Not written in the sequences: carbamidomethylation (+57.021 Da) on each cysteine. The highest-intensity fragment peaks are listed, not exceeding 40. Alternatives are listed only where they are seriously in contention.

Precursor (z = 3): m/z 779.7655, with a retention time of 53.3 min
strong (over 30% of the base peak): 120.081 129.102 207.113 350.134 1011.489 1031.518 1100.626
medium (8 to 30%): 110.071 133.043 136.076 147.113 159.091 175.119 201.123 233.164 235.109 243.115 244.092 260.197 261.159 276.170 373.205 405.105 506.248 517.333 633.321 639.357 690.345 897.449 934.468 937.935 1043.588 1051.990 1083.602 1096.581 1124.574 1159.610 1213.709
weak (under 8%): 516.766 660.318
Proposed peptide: FLQHIEENIINENILKEIK (prob. 99%)
Calculated mass: 2336.2740 Da | Mass error: +0.3 ppm | Intensity explained: 45% | Backbone bonds with an ion: 9 of 18 | Observed mass: 2336.275 Da
Fragment assignments: 147.113 [y1] | 260.197 [y2] | 517.333 [y4] | 1100.626 [y9] | 1213.709 [y10] | 261.159 [b2] | 639.357 [b5] | 897.449 [b7] | 1011.489 [b8] | 506.248 [b8²⁺] | 1124.574 [b9] | 129.102 [y1-H2O] | 1083.602 [y9-NH3] | 233.164 [a2] | 1096.581 [a9] | 110.071 [imm H] | 120.081 [imm F]

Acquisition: Experimental condition: run type: standard. Fragmentation: HCD. Origin: chemical peptide synthesis.